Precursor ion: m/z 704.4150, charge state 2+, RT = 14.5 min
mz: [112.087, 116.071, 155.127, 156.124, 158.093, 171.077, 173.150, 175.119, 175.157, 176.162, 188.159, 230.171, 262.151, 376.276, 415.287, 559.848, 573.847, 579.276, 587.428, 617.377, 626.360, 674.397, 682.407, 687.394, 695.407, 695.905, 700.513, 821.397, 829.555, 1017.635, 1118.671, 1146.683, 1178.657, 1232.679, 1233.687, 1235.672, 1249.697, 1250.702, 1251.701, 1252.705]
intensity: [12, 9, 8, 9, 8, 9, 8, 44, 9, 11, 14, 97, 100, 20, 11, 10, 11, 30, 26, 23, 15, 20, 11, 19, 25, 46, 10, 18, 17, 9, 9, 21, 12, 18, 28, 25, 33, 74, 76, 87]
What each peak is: 262.151 = y2+, 230.171 = cleaved tag, 695.905 = p-NH3++, 175.119 = y1+, 579.276 = y5+, 587.428 = b1+, 695.407 = p-H2O++, 1146.683 = b6+, 821.397 = y7+, 829.555 = b3+, 112.087 = imm R-NH3, 573.847 = b6++, 700.513 = b2+, 1017.635 = b5+, 158.093 = y1-NH3+
Peptide: [TMT6plex]-K[TMT6plex]LESTESR
Chance of being right: 99%
Calculated mass: 1406.8135 Da; Backbone bonds with an ion: 6 of 7; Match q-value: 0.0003; Order not shown by the fragments: S4-T5

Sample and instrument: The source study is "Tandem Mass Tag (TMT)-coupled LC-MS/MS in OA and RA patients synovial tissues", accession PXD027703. Sample origin: Homo sapiens. Sample conditions: run type: fraction series; material: synovial tissue; mixed groups: rheumatoid arthritis pools and osteoarthritis pools; extract: high pH reversed-phase peptide fraction. Digestion of the proteins employed trypsin. Acquisition: HCD on Q Exactive.